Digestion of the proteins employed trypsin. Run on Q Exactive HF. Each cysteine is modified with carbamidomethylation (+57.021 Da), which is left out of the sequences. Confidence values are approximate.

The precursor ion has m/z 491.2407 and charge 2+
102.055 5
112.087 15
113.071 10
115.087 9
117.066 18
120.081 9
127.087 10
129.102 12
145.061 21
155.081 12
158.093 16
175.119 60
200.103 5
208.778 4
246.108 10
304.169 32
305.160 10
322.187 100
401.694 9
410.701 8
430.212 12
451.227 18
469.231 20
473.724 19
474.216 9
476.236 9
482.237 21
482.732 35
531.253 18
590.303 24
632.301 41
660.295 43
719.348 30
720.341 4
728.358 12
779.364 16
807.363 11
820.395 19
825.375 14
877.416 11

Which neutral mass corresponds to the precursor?
The value is 980.467 Da, the product of (m/z − 1.00728) and 2.

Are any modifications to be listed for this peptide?
No, there is none to report.

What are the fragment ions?
175.119  y1 +R
322.187  y2 +F
451.227  y3 +E
304.169  y4 2+ +R
145.061  b2 +SG
246.108  b3 +T
531.253  b5 +ER
660.295  b6 +E
807.363  b7 +F
158.093  y1-NH3
305.160  y2-NH3
590.303  y4-NH3
719.348  y5-NH3
820.395  y6-NH3
410.701  y6-NH3 2+
877.416  y7-NH3
117.066  a2
632.301  a6
779.364  a7
482.237  precursor-H2O 2+
482.732  precursor-NH3 2+
102.055  imm. E
112.087  imm. R-NH3
120.081  imm. F

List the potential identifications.
SGTEREFR - firm, 99%

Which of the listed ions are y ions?
y1, y2, y3 and y4.